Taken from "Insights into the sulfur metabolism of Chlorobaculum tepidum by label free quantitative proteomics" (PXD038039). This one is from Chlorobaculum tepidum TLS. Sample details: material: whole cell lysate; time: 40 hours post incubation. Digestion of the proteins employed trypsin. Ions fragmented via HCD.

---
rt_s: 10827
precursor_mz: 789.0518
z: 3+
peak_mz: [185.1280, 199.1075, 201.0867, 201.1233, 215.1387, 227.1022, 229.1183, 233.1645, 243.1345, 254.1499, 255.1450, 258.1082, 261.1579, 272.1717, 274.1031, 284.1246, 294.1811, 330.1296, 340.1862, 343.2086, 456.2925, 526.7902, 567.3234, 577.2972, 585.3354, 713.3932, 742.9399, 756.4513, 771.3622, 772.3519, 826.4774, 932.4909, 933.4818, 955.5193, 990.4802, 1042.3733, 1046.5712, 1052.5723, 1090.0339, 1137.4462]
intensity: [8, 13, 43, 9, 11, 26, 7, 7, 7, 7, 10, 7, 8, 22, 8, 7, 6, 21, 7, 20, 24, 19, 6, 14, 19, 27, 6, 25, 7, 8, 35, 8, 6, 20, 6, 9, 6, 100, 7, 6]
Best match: M(+15.99)LYNYIWIGGLAYDVPADFK, probability 0.60
Interpreted peaks: {"y5": 577.2972, "y2": 294.1811}